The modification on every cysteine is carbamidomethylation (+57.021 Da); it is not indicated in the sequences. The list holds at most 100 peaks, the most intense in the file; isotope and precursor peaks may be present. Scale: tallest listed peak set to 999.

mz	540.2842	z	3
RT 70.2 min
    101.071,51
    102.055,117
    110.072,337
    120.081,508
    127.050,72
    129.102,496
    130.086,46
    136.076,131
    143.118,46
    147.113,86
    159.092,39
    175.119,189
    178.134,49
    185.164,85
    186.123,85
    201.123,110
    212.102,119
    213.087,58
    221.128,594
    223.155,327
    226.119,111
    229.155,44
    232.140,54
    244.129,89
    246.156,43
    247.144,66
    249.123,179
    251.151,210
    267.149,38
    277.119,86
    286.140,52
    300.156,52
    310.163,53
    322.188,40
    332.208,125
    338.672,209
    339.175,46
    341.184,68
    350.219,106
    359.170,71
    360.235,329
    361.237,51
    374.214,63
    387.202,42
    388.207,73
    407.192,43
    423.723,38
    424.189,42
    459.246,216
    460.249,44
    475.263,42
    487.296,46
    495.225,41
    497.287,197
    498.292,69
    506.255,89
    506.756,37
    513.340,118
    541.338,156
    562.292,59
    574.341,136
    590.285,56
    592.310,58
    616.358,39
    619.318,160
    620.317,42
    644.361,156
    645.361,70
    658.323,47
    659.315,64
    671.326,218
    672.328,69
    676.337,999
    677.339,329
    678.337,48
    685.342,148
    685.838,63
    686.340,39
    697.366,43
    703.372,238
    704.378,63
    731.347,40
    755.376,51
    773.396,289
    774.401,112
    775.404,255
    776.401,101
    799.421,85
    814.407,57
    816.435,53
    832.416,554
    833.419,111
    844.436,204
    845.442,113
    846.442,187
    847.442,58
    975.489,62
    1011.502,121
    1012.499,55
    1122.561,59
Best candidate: HIVFFEAVGGSDKGR
Confidence: near certain, 99%
Other possibilities: -
Mods: none
Molecular formula: C73H111N21O21
Monoisotopic mass: 1617.8263 Da
Precursor mass error: +2.7 ppm
Explained intensity: 58%
Backbone bonds with an ion: 13 of 14
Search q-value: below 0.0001
Assignments: y1 at 175.119; y2 at 232.140; y3 at 360.235; y4 at 475.263; y5 at 562.292; y6 at 619.318; y6^2 at 310.163; y7 at 676.337; y7^2 at 338.672; y8 at 775.404; y8^2 at 388.207; y9 at 846.442; y9^2 at 423.723; y10 at 975.489; y11 at 1122.561; b2 at 251.151; b3 at 350.219; b4 at 497.287; b5 at 644.361; b6 at 773.396; b6^2 at 387.202; b7 at 844.436; y7-H2O at 658.323; y7-NH3 at 659.315; b3-H2O at 332.208; b13-H2O^2 at 685.342; a2 at 223.155; a5 at 616.358; a7 at 816.435; internal KG at 186.123; internal DK at 244.129; internal VF at 247.144; internal FE-CO at 249.123; internal FE at 277.119; internal EAV at 300.156; internal FFE at 424.189; internal FFEA at 495.225; Imm-E at 102.055; Imm-H at 110.072; Imm-F at 120.081; y7^2 13C at 339.175; y3 13C at 361.237; b4 13C at 498.292; y6 13C at 620.317; b5 13C at 645.361; y7 13C at 677.339; y7 13C2 at 678.337; b6 13C at 774.401; y8 13C at 776.401; b7 13C at 845.442; y9 13C at 847.442

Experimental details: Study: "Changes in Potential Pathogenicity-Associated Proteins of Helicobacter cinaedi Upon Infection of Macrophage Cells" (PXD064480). Sample organism: Helicobacter cinaedi CCUG 18818 = ATCC BAA-847. Sample details: strain: ATCC BAA-847. Peptides were generated by digestion with trypsin. Note that the instrument was Q Exactive HF.